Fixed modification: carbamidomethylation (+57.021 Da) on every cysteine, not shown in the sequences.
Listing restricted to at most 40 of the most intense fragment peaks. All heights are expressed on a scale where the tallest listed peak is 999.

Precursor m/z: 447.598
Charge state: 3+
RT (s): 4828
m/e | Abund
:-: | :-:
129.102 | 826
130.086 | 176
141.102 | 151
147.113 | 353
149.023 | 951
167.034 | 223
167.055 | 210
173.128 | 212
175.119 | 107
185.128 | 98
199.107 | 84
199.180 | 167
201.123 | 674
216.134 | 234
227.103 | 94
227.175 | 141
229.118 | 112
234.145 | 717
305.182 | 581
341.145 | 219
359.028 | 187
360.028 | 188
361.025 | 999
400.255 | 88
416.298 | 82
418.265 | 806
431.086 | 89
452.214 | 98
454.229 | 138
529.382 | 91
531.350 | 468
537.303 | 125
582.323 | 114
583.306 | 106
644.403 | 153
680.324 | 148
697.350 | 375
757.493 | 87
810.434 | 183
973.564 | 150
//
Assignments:
147.113 y1
234.145 y2
305.182 y3
418.265 y4
531.350 y5
229.118 b2
583.306 b5
697.350 b6
810.434 b7
129.102 y1-H2O
130.086 y1-NH3
216.134 y2-H2O
400.255 y4-H2O
680.324 b6-NH3
201.123 a2
185.128 int LA
199.107 int PE-CO
199.180 int LL-CO
227.103 int PE
227.175 int LL
341.145 int PEN
454.229 int PENL
Rank 1: DLKPENLLLASK [0.99]
Elemental formula: C60H105N15O19
Theoretical neutral mass: 1339.7711 Da
Matched intensity: 62%
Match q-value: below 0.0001
Precursor neutral mass: 1339.772 Da
Residues whose order the peaks leave open: D1-L2, K3-E5

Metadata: Origin (species): Dicentrarchus labrax. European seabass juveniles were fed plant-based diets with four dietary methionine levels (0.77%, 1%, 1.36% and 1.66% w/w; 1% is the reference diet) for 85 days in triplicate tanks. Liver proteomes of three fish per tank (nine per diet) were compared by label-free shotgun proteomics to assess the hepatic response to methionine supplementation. Sample details: material: liver; time: 85 days of feeding. Proteolysis was carried out with trypsin. Instrument = Q Exactive.